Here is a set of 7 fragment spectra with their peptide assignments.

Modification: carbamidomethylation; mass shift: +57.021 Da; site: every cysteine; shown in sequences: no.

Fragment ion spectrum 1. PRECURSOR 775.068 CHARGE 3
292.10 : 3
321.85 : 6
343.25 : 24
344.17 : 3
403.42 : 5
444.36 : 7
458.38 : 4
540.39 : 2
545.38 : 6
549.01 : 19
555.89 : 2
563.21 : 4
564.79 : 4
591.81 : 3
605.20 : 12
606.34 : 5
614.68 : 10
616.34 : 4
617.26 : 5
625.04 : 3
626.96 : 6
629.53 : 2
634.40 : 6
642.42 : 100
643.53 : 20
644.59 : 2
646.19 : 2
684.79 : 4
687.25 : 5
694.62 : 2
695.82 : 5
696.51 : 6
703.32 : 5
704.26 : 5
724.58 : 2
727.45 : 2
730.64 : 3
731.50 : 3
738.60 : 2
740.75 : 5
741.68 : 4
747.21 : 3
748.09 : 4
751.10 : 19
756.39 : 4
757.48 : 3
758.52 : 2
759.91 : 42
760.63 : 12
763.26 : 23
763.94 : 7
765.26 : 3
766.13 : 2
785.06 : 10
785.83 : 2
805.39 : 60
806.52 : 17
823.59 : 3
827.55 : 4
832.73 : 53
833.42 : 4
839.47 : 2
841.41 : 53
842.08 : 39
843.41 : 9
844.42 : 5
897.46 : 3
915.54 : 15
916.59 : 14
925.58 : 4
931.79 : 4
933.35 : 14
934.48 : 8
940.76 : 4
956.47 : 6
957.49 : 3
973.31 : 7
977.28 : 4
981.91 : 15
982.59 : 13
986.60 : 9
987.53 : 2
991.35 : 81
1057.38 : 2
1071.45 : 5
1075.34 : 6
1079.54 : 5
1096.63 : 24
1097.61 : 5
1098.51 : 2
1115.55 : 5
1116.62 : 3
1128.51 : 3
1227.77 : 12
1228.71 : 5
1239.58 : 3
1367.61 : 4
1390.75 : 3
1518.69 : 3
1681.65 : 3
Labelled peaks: 343.25: y3, 444.36: y4, 545.38: y5, 549.01: y9++, 564.79: b11++, 614.68: b12++, 626.96: y11++, 629.53: b6, 642.42: y6, 643.53: y6 isotope, 751.10: b14-H2O++, 759.91: b14++, 805.39: y7, 806.52: y7 isotope, 832.73: b15-H2O++, 841.41: b15++, 843.41: b8, 844.42: b8 isotope, 915.54: y8-H2O, 933.35: y8, 934.48: y8 isotope, 956.47: b9, 957.49: b9 isotope, 981.91: b18-H2O++, 991.35: b18++, 1079.54: y9-NH3, 1096.63: y9, 1097.61: y9 isotope, 1128.51: b11, 1227.77: b12, 1228.71: b12 isotope, 1367.61: y12, 1390.75: b13, 1518.69: b14
Rank 1: SINKADTLIDGVYQYPTTPAR
Match probability: 99%
PTMs: none
Species: Serendipita vermifera

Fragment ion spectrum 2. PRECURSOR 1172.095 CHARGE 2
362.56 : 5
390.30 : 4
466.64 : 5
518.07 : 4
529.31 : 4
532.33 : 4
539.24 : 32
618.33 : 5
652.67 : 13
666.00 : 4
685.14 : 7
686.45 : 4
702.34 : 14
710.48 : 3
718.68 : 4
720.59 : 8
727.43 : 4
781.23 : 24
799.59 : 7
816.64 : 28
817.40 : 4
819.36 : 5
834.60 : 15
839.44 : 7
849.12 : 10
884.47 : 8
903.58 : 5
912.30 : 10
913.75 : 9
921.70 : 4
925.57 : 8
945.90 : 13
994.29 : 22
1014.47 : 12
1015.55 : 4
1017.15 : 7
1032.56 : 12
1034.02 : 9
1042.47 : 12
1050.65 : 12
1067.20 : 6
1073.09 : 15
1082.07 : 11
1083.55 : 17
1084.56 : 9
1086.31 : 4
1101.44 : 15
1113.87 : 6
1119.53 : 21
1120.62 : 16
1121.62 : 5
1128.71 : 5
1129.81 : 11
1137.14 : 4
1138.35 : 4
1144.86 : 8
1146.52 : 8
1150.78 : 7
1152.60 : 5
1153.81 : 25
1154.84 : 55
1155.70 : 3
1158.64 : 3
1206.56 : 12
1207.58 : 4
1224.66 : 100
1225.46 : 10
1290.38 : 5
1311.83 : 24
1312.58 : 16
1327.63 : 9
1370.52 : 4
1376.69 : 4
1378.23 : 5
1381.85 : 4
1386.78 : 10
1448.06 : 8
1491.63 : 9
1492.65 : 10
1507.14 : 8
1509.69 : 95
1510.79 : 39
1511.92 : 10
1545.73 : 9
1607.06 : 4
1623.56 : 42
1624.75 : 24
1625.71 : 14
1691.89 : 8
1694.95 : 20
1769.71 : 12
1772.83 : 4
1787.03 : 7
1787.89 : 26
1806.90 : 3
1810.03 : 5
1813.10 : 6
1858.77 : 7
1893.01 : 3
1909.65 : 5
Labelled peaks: 539.24: y5, 702.34: b7-H2O, 720.59: b7, 816.64: b8-H2O, 834.60: b8, 903.58: a9, 912.30: y8, 1014.47: b10-H2O, 1032.56: b10, 1119.53: b11, 1120.62: b11 isotope, 1206.56: y11-H2O, 1224.66: y11, 1311.83: y12, 1509.69: y14, 1510.79: y14 isotope, 1623.56: y15, 1624.75: y15 isotope, 1691.89: b16, 1694.95: y16, 1787.03: b17-H2O, 1787.89: b17-NH3
Rank 1: FSSLTLANPTSPTNPYLSFSAK
Match probability: 90%
PTMs: none
Species: Serendipita vermifera

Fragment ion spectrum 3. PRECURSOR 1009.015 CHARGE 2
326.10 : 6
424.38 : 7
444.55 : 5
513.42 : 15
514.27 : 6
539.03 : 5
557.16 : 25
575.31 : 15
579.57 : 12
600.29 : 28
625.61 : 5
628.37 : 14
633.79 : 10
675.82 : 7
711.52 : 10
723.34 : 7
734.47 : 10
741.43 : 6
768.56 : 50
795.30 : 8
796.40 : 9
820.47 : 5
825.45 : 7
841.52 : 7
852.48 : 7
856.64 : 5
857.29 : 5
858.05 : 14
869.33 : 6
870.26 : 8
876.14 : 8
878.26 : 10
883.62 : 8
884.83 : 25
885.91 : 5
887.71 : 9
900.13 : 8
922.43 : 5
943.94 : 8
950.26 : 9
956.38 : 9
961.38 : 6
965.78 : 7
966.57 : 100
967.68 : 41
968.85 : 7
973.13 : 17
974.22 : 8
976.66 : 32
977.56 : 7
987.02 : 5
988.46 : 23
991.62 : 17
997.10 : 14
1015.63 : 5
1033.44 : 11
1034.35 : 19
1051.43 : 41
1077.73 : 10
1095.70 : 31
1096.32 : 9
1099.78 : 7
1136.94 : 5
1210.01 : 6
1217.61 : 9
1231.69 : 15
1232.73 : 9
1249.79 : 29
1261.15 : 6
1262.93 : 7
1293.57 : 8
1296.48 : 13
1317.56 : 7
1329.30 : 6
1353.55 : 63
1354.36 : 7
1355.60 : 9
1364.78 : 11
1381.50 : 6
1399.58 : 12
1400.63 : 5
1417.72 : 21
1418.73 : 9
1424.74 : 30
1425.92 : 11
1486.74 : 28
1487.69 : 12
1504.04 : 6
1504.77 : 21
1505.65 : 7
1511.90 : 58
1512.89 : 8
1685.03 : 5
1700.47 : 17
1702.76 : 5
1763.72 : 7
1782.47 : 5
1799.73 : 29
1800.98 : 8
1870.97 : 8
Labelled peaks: 513.42: y5, 514.27: y5 isotope, 575.31: b6-H2O, 600.29: y6, 768.56: y8, 852.48: y9-NH3, 856.64: y18++, 922.43: b10, 966.57: y10, 967.68: y10 isotope, 1033.44: b11-H2O, 1034.35: b11-NH3, 1051.43: b11, 1095.70: y11, 1231.69: b13-H2O, 1232.73: b13-H2O isotope, 1249.79: b13, 1296.48: y13, 1353.55: y14, 1354.36: y14 isotope, 1399.58: b15-H2O, 1417.72: b15, 1418.73: b15 isotope, 1424.74: y15, 1425.92: y15 isotope, 1486.74: b16-H2O, 1504.77: b16, 1505.65: b16 isotope, 1511.90: y16, 1512.89: y16 isotope, 1799.73: b19, 1870.97: b20
Rank 1: TFGSISAGSNEPTPASPVVAK
Match probability: 99%
PTMs: none
Species: Serendipita vermifera

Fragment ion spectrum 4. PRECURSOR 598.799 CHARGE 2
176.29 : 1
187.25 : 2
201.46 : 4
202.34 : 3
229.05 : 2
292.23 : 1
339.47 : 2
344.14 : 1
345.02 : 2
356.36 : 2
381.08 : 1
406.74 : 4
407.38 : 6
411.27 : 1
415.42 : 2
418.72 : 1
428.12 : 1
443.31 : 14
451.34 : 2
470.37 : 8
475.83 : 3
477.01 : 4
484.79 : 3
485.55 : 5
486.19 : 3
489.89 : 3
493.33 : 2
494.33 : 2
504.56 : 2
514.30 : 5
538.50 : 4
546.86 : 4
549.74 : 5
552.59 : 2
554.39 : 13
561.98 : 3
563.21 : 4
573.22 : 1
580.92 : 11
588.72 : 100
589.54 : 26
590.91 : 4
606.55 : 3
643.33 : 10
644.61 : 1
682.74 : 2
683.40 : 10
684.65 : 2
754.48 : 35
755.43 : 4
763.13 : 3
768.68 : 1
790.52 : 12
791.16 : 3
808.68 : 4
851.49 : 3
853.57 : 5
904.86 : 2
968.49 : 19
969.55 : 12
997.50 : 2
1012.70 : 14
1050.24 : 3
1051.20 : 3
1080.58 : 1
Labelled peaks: 407.38: y3, 415.42: a4, 443.31: b4, 484.79: y8++, 514.30: b5, 554.39: y4, 643.33: b6, 683.40: y5, 754.48: y6, 755.43: y6 isotope, 790.52: b7, 853.57: y7, 968.49: y8, 969.55: y8 isotope
Rank 1: DIDVAEFM[+15.9949]LK
Match probability: 99%
PTMs: oxidation on M8
Species: Serendipita vermifera

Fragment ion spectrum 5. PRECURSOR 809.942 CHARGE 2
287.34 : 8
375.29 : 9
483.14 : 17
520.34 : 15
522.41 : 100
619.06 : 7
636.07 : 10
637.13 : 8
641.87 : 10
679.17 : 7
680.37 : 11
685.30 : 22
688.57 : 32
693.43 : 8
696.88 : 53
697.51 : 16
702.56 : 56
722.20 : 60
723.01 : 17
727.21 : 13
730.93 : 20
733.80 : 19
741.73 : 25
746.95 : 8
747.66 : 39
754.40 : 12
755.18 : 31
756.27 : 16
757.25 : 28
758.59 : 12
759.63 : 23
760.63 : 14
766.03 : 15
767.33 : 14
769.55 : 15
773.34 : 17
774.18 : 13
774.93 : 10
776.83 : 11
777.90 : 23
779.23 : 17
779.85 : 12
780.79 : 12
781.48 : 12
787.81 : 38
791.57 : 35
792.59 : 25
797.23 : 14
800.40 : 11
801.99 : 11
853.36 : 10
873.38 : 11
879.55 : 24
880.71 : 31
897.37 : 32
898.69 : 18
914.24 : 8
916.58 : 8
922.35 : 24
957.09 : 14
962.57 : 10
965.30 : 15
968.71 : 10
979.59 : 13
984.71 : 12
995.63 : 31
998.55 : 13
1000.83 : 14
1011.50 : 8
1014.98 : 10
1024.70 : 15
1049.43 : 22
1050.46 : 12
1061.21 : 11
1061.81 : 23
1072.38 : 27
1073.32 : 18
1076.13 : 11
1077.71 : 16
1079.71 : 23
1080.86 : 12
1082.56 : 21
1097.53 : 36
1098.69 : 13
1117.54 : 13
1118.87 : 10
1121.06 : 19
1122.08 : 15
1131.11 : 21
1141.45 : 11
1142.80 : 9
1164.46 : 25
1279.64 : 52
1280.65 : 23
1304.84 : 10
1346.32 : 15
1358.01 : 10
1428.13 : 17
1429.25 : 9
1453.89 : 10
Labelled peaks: 679.17: b6-H2O, 696.88: y12++, 722.20: y6, 723.01: y6 isotope, 897.37: b8, 922.35: y8, 998.55: b9, 1050.46: y9, 1097.53: b10, 1098.69: b10 isotope, 1164.46: y10, 1279.64: y11, 1280.65: y11 isotope
Rank 1: LIIDNQTVTVFAER
Match probability: 99%
PTMs: none
Species: Serendipita vermifera

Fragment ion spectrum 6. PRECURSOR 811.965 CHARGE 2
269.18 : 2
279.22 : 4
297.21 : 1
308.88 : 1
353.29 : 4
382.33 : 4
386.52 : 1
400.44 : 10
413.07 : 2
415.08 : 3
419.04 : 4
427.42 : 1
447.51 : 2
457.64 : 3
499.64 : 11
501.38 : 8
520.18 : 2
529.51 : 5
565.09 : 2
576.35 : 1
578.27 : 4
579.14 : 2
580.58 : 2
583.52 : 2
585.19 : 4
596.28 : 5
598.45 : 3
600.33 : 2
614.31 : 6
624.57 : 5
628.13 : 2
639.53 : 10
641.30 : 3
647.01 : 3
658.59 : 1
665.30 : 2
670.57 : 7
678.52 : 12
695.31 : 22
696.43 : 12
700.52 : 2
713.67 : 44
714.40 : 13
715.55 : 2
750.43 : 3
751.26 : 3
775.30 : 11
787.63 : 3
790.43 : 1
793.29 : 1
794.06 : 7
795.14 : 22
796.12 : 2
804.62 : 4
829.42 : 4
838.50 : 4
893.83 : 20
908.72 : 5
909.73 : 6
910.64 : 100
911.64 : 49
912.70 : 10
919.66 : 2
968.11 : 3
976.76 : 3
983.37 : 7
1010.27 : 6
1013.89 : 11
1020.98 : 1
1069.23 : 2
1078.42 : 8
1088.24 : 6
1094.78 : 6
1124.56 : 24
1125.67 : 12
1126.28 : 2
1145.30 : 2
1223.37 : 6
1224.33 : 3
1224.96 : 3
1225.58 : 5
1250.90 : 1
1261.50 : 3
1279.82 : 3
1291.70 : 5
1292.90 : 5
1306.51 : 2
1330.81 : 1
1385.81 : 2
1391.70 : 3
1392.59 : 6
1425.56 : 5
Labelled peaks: 382.33: b4-H2O, 400.44: b4, 529.51: y5, 596.28: b6-H2O, 614.31: b6, 639.53: y6-H2O, 695.31: b7-H2O, 713.67: b7, 714.40: y7, 715.55: y7 isotope, 909.73: b9, 910.64: y9, 911.64: y9 isotope, 1094.78: b11, 1124.56: y11, 1125.67: y11 isotope, 1391.70: b14
Rank 1: TGQIVDVPVGQALLGR
Match probability: 90%
PTMs: none
Species: Serendipita vermifera

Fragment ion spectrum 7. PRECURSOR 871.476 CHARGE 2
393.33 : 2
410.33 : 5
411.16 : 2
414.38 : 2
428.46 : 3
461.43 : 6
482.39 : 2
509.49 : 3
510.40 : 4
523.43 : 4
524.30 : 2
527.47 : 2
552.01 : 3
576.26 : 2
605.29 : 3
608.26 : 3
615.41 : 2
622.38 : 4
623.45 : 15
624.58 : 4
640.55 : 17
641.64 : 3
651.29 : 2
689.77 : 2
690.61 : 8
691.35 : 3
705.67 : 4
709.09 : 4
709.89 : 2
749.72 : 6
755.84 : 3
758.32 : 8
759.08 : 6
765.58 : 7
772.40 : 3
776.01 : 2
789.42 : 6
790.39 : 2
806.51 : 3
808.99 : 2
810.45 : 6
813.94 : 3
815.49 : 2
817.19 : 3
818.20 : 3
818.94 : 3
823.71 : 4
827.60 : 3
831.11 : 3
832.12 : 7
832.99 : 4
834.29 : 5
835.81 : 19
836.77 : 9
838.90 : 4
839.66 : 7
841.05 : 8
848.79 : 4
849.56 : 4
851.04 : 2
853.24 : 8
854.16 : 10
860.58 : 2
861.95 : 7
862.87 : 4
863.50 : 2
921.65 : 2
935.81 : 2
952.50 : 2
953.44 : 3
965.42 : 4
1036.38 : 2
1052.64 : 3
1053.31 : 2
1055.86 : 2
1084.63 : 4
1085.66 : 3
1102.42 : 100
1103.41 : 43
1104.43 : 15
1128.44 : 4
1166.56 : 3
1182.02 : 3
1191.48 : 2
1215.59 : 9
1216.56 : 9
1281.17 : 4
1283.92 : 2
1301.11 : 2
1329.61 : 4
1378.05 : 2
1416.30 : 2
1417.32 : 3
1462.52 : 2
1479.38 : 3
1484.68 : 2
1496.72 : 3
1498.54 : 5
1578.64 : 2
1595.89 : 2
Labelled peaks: 461.43: y4, 509.49: b5-H2O, 510.40: b5-NH3, 527.47: b5, 576.26: y5, 622.38: b6-H2O, 623.45: b6-NH3, 624.58: b6-NH3 isotope, 640.55: b6, 641.64: b6 isotope, 690.61: y6, 789.42: y7, 790.39: y7 isotope, 1052.64: b10, 1084.63: y10-H2O, 1102.42: y10, 1103.41: y10 isotope, 1166.56: b11, 1215.59: y11, 1216.56: y11 isotope, 1329.61: y12, 1496.72: b14, 1595.89: b15
Rank 1: IIVSNLPTDVNDSQVK
Match probability: 99%
PTMs: none
Species: Serendipita vermifera

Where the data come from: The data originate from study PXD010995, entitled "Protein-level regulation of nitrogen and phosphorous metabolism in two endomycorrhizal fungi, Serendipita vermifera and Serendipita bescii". The sample was taken from Serendipita vermifera MAFF 305830. Peptides were produced with trypsin as the protease. Fragment tolerance: 0.5 m/z.